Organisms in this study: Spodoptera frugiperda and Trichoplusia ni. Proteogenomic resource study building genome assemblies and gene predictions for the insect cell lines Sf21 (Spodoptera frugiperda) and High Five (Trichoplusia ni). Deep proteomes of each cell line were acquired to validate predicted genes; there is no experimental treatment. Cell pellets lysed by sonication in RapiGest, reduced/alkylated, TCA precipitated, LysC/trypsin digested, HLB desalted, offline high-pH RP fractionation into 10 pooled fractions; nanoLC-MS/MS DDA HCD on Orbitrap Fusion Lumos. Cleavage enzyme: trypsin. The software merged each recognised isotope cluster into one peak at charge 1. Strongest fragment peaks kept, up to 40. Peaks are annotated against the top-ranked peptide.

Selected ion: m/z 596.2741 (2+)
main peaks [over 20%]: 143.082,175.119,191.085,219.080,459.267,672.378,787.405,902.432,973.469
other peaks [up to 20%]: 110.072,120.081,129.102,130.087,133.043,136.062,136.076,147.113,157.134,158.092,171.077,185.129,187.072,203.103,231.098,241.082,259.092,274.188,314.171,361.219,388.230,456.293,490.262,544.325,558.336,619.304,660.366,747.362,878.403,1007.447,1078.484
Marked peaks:
y1 +R	175.119
y2 +V	274.188
y3 +N	388.230
y4 +A	459.267
y5 +V	558.336
y6 +N	672.378
y7 +D	787.405
y8 +D	902.432
y9 +A	973.469
b2 +SM	219.080
y1-NH3	158.092
a2	191.085
int AD	187.072
Peptide call: SMADDNVANVR
Assignment confidence: high
Molecular formula: C46H78N16O19S | Monoisotopic mass: 1190.5350 Da | Precursor error: -1.1 ppm | Explained intensity: 53% | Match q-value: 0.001 | Neutral mass: 1190.534 Da | Specificity: one end was not made by the enzyme | Order not fixed by the main ion series: S1-M2